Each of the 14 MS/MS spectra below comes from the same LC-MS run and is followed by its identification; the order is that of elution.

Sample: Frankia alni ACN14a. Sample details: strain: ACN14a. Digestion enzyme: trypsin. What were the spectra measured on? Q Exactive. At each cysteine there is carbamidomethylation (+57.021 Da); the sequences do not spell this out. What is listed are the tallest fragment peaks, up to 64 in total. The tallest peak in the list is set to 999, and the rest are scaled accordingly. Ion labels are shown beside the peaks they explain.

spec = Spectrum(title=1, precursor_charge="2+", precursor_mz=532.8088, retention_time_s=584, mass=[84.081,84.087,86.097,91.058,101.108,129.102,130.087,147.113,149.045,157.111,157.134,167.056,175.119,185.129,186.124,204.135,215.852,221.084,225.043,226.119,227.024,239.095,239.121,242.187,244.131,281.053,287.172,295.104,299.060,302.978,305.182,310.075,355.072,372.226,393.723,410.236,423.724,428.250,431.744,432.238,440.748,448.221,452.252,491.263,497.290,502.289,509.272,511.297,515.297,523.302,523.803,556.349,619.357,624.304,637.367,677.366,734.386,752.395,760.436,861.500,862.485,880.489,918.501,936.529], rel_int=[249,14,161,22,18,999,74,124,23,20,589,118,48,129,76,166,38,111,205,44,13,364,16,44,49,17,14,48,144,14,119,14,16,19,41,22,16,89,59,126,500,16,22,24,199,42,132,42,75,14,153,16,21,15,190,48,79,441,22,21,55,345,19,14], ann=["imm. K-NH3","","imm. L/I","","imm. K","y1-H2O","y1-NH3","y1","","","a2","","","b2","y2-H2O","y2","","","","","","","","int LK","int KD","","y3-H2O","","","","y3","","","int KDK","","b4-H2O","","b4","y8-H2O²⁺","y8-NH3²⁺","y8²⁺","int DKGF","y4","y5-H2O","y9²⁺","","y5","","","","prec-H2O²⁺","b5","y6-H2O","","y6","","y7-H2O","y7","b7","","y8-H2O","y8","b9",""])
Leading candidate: ALKDKGFTGK (99%)
PTMs: none
Molecular formula: C48H81N13O14
Error: +0.4 ppm
Organism: Frankia alni
Neutral mass: 1063.603 Da

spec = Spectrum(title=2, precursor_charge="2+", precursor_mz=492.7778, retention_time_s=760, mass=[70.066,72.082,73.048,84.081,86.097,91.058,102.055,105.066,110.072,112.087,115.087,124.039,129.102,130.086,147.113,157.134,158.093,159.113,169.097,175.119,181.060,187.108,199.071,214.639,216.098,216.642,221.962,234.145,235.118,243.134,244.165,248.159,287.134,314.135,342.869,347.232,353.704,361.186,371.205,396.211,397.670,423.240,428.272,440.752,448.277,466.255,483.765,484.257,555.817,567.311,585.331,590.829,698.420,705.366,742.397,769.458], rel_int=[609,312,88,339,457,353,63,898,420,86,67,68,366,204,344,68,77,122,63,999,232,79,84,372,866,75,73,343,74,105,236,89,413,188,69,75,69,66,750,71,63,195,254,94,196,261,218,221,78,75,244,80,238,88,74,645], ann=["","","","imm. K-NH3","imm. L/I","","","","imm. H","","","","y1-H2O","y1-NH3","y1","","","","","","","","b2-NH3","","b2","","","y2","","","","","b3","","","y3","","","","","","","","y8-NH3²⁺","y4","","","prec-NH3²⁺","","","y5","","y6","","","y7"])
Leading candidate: SQALHTLSK (99%)
PTMs: none
Molecular formula: C42H73N13O14
Error: +1.1 ppm
Organism: Frankia alni
Neutral mass: 983.541 Da

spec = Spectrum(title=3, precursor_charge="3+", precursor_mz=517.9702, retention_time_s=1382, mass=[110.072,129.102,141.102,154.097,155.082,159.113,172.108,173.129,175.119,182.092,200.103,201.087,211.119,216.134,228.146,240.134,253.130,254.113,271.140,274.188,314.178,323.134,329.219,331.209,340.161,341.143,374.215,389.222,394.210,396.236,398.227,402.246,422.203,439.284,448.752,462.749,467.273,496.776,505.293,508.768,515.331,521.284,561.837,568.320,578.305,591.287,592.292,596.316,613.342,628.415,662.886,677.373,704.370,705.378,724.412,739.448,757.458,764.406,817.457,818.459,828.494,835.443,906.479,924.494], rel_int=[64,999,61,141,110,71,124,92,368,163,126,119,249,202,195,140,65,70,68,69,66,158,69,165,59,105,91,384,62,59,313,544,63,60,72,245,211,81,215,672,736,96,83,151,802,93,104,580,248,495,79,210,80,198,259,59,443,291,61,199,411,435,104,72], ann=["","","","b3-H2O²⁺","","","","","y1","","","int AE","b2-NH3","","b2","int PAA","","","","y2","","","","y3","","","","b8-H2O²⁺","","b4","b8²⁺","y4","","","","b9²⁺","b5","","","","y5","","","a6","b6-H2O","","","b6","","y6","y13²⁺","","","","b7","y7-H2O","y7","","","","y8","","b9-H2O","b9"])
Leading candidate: ARPAAEKAEIIAGVR (99%)
PTMs: none
Molecular formula: C67H118N22O20
Error: -0.3 ppm
Organism: Frankia alni
Neutral mass: 1550.889 Da

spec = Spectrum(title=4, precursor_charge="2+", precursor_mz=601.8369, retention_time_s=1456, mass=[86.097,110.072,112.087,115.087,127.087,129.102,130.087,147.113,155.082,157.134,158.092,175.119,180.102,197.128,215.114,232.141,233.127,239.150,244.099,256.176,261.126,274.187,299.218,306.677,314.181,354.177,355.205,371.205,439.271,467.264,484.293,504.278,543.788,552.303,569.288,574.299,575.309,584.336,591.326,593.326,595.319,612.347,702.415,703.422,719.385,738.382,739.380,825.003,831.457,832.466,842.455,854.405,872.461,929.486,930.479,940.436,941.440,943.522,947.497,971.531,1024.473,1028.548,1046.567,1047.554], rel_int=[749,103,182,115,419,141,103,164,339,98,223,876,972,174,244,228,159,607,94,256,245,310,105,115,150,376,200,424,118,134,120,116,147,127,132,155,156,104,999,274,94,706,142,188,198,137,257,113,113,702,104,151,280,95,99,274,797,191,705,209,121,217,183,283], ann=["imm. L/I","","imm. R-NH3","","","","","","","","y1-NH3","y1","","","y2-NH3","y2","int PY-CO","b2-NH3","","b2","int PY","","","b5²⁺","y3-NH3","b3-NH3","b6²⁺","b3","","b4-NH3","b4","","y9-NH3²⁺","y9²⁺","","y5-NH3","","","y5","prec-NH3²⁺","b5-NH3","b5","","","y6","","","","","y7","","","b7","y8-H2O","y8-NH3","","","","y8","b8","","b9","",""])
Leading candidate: VRDLQPYVGR (99%)
PTMs: none
Molecular formula: C53H87N17O15
Error: +2.1 ppm
Organism: Frankia alni
Neutral mass: 1201.659 Da

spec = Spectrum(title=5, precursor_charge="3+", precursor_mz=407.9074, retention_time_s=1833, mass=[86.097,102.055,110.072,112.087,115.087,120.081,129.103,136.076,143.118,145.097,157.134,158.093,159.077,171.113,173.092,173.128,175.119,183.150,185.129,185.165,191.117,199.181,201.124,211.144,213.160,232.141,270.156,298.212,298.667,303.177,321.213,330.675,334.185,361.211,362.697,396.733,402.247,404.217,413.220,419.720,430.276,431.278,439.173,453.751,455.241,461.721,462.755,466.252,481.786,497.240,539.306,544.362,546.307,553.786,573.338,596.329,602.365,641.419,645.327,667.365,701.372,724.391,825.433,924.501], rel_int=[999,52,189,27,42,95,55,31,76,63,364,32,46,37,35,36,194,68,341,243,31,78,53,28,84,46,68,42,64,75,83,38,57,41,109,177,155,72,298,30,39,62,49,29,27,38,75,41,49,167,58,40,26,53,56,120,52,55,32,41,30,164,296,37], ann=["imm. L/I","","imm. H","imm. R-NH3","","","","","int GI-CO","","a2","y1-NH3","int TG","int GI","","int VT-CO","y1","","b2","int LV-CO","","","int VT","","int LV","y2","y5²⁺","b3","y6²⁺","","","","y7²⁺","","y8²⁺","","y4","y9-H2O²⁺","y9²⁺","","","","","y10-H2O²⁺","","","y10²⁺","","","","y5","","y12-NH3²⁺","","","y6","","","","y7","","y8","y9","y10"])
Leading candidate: IALVTGAGHGIGR (99%)
PTMs: none
Molecular formula: C53H92N18O15
Error: +1.2 ppm
Organism: Frankia alni
Neutral mass: 1220.700 Da

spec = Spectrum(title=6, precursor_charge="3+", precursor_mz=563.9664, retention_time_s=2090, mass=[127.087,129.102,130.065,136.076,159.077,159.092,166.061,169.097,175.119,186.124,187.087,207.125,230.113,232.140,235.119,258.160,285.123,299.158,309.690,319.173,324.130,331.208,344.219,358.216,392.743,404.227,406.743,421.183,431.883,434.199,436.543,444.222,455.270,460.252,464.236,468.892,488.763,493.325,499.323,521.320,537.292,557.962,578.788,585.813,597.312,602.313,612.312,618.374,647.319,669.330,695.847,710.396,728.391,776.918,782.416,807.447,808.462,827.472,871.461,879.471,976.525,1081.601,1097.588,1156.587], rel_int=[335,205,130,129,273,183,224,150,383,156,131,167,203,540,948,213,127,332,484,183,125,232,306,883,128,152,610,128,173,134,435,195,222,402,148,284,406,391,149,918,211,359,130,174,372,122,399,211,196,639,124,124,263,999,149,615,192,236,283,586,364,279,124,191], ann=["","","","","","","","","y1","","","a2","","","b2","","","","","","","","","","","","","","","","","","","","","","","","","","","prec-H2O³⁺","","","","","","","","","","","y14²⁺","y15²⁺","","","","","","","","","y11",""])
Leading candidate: HPAMRPLADEAAALAR (90%)
PTMs: none
Molecular formula: C72H120N24O21S
Error: -0.4 ppm
Organism: Frankia alni
Neutral mass: 1688.877 Da
Likely interfering peptide: ARPPVPPPPIGPAPDGR (3+, m/z 564.32): y2 232.140 | y4 444.222 | b5 521.320 | y6 612.312 | b6 618.374 | y7 669.330 | y8 782.416 | y9 879.471 | y10 976.525

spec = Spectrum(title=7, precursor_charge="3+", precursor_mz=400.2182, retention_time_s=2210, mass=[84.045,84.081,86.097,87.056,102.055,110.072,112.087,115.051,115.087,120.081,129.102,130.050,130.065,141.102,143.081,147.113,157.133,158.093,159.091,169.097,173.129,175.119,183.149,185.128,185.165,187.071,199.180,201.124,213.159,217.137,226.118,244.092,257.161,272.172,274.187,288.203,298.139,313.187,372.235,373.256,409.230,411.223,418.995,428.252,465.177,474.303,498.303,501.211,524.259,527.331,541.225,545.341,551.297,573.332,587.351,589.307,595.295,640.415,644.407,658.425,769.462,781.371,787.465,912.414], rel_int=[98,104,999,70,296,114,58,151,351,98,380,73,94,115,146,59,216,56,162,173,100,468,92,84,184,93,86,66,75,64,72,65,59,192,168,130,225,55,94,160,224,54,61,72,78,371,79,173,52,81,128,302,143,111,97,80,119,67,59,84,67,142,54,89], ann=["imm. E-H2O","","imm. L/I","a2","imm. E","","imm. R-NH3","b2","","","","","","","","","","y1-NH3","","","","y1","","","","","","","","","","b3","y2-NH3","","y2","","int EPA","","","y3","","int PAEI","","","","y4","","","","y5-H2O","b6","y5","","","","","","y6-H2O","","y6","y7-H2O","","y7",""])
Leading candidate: GGEPAEIATVVR (99%)
PTMs: none
Molecular formula: C51H87N15O18
Error: -2.1 ppm
Organism: Frankia alni
Neutral mass: 1197.633 Da

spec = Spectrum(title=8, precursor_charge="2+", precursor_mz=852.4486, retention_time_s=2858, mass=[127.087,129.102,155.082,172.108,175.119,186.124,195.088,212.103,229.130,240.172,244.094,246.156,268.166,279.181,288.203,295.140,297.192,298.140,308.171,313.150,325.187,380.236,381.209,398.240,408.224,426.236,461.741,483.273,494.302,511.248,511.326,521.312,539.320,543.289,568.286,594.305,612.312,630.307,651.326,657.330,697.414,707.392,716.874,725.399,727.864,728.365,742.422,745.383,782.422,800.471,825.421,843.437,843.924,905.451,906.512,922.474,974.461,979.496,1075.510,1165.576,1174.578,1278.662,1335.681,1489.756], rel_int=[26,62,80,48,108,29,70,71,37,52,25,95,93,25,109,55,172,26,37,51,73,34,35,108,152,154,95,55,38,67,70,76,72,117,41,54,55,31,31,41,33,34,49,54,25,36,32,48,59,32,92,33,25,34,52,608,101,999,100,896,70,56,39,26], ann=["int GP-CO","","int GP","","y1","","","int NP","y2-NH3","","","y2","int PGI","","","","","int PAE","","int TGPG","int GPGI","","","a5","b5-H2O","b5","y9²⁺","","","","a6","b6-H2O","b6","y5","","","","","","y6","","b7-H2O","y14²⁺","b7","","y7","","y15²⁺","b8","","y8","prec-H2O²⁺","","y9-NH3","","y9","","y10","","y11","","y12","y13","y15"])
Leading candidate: ITGPGIWGPPANPAEAR (99%)
PTMs: none
Molecular formula: C77H118N22O22
Error: +2.1 ppm
Organism: Frankia alni
Neutral mass: 1702.883 Da

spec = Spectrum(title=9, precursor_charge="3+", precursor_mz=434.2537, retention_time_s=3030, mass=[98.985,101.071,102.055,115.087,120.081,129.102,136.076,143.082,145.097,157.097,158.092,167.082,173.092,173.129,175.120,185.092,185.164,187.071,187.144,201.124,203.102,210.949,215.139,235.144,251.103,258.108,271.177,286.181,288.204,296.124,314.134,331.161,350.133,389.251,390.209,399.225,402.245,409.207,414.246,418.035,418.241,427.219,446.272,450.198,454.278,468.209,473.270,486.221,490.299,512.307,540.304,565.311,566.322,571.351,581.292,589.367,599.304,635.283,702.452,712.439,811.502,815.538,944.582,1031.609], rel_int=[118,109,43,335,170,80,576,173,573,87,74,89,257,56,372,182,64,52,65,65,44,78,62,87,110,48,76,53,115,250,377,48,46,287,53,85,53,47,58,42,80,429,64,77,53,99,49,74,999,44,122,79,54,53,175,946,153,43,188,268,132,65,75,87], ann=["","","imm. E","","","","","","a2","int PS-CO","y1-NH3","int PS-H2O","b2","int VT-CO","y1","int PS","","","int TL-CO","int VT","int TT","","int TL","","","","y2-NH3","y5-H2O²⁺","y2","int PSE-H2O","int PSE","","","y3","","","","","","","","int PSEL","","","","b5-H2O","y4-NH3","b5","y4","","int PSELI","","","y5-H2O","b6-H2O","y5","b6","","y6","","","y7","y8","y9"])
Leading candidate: TAPSELIVTTLR (99%)
PTMs: none
Molecular formula: C57H101N15O19
Error: -0.4 ppm
Organism: Frankia alni
Neutral mass: 1299.739 Da

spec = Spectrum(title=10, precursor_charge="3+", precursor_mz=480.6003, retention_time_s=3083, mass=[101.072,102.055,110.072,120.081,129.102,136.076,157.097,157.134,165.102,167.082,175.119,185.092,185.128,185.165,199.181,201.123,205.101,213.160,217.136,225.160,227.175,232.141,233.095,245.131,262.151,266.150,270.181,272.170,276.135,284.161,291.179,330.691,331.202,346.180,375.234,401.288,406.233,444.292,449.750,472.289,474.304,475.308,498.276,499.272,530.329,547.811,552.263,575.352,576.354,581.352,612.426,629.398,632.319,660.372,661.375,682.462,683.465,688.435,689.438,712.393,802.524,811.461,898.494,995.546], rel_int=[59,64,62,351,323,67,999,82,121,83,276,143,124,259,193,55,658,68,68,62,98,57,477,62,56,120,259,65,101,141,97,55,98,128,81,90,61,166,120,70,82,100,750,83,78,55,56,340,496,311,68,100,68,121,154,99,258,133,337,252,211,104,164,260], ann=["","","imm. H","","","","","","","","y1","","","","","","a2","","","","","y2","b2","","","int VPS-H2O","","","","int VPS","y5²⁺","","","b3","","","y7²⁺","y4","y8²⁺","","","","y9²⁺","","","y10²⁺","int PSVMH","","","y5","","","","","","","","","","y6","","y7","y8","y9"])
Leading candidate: TMLVPSVMHIVGR (99%)
PTMs: none
Molecular formula: C63H110N18O16S2
Error: +0.1 ppm
Organism: Frankia alni
Neutral mass: 1438.779 Da
Likely interfering peptide: GVLLTVLSR (2+, m/z 479.31): b2 157.097 | y2 262.151 | b3 270.181 | y3 375.234 | y4 474.304 | y5 575.352 | y6 688.435

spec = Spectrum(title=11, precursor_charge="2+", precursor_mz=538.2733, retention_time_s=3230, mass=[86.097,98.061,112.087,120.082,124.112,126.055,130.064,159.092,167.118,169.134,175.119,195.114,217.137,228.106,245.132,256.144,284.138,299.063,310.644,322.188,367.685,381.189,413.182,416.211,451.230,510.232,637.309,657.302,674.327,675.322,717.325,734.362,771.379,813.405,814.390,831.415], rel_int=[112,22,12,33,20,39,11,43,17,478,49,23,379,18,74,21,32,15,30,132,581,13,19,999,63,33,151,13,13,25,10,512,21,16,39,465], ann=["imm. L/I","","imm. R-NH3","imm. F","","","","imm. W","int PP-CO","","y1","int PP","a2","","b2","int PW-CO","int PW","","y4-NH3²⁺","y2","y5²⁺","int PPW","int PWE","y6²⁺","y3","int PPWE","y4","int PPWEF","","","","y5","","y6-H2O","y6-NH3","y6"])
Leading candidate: LMPPWEFR (99%)
PTMs: none
Molecular formula: C52H74N12O11S
Error: -0.0 ppm
Organism: Frankia alni
Neutral mass: 1074.532 Da

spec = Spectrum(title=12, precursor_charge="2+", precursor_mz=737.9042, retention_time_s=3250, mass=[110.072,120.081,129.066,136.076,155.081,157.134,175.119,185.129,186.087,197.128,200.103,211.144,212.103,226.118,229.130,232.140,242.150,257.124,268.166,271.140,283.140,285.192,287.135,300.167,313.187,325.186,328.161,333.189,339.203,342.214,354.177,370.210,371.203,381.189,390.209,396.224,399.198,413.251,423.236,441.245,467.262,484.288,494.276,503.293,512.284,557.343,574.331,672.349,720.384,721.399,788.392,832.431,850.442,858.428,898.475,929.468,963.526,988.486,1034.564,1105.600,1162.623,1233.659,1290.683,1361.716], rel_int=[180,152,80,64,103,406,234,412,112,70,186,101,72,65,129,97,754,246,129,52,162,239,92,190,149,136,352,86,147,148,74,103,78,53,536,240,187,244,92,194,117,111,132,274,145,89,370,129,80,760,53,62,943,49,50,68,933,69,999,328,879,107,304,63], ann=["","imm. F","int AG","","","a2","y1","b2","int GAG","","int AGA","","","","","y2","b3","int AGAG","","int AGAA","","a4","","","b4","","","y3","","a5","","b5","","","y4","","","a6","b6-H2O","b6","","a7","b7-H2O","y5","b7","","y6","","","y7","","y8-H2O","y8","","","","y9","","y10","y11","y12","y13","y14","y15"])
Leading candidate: LAGAGAALEFAIGTGR (99%)
PTMs: none
Molecular formula: C65H107N19O20
Error: -0.1 ppm
Organism: Frankia alni
Neutral mass: 1473.794 Da

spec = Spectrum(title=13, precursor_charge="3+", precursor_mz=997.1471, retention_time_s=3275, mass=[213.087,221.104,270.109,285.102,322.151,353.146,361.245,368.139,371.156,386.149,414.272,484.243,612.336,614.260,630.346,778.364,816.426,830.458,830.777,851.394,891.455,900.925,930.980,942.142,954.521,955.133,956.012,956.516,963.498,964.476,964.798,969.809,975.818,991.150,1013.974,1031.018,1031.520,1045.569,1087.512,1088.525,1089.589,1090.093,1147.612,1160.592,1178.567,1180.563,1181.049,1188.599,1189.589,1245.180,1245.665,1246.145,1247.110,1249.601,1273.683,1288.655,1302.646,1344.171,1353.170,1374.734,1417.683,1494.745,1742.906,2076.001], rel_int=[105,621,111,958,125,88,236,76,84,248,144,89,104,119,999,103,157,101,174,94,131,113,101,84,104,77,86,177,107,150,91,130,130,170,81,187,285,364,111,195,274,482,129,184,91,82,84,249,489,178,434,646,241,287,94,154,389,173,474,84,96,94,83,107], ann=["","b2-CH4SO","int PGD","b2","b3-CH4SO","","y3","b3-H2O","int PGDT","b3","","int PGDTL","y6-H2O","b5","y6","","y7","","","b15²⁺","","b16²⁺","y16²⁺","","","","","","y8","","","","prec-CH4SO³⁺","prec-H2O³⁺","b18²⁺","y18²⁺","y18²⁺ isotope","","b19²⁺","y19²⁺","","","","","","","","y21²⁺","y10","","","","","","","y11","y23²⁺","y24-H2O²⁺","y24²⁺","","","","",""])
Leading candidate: M(ox)HTLDSLDAESLRTDVPEFWPGDTLK (90%)
PTMs: oxidation on M1
Molecular formula: C131H201N33O45S
Error: +0.7 ppm
Organism: Frankia alni
Neutral mass: 2988.419 Da
Likely interfering peptide: CGGHPVVAIGTEAPTGLTLDPAFSAGTPLGK (3+, m/z 997.85): y4 414.272 | b8 778.364 | b9 891.455 | y11 1045.569 | y12 1160.592 | b12 1178.567 | b13 1249.601 | y13 1273.683 | y14 1374.734

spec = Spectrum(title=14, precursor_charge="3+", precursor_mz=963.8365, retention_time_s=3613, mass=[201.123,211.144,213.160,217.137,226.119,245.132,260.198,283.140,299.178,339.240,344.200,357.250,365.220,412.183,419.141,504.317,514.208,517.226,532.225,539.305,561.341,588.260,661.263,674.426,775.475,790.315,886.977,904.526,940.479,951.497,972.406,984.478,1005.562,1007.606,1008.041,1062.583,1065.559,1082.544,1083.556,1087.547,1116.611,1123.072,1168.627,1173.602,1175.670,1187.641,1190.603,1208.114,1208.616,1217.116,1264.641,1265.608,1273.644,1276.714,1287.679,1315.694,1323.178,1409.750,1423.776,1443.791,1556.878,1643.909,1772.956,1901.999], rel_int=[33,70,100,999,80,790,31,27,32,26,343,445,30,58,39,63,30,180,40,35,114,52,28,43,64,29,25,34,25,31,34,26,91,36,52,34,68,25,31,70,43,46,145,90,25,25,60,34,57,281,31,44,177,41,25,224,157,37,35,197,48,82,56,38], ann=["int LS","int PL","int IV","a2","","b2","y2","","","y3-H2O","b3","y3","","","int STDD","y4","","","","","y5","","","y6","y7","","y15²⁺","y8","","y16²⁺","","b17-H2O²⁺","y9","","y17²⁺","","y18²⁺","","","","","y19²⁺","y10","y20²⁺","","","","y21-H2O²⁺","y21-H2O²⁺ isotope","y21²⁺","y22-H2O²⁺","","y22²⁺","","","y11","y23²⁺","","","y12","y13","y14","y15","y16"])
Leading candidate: MIVLSTDDLEESIKFYTETLGFPLK (99%)
PTMs: none
Molecular formula: C133H209N27O42S
Error: +3.7 ppm
Organism: Frankia alni
Neutral mass: 2888.488 Da